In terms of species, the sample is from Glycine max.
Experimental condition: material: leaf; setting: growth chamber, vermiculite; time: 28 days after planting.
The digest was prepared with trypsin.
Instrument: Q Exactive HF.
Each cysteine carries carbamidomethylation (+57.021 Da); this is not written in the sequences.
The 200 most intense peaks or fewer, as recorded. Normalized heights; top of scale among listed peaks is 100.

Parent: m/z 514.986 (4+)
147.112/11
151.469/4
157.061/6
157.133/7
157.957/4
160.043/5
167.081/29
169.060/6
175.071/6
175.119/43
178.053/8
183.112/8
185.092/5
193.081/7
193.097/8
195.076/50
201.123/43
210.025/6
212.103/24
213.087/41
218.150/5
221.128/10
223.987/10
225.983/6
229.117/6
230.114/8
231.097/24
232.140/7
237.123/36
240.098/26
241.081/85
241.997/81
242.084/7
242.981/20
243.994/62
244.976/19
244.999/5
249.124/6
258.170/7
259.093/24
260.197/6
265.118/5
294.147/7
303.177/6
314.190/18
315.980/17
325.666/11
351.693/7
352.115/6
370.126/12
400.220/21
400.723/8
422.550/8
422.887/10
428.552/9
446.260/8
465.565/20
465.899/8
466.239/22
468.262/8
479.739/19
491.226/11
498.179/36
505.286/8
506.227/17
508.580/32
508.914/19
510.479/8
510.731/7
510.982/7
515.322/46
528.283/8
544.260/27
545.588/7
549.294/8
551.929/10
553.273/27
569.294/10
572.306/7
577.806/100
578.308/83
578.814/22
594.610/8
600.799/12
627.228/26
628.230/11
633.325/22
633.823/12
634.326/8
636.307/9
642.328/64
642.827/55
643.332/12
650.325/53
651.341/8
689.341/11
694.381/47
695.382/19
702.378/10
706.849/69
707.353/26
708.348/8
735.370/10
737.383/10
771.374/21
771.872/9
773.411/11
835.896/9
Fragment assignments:
- 175.119: y(1) +R
- 303.177: y(2) +Q
- 466.239: y(3) +Y
- 553.273: y(4) +S
- 650.325: y(5) +P
- 325.666: y(5)++
- 549.294: y(8)++ +YRK
- 577.806: y(9)++ +G
- 642.328: y(10)++ +E
- 428.552: y(10)+++
- 706.849: y(11)++ +E
- 771.374: y(12)++ +E
- 835.896: y(13)++ +E
- 569.294: y(9)-NH3++
- 633.325: y(10)-H2O++
- 240.098: b(2)-H2O
- 241.081: b(2)-NH3
- 370.126: b(3)-NH3
- 498.179: b(4)-H2O
- 627.228: b(5)-H2O
- 230.114: a(2)
- 510.479: precursor-H2O++++
- 510.731: precursor-NH3++++
- 505.286: int. GYRK
- 242.084: b(2)-NH3 M+1
- 510.982: precursor-NH3++++ M+1
- 578.308: y(9)++ M+1
- 578.814: y(9)++ M+2
- 628.230: b(5)-H2O M+1
- 633.823: y(10)-H2O++ M+1
- 634.326: y(10)-H2O++ M+2
- 642.827: y(10)++ M+1
- 643.332: y(10)++ M+2
- 707.353: y(11)++ M+1
- 771.872: y(12)++ M+1
Leading candidate: QEEEEEEGYRKPSYQR
Conf.: almost certain, 99%
Bond coverage: 11 of 15
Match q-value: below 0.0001
Species: Glycine max
Residues whose order the peaks leave open: Q1-E3, Y9-K11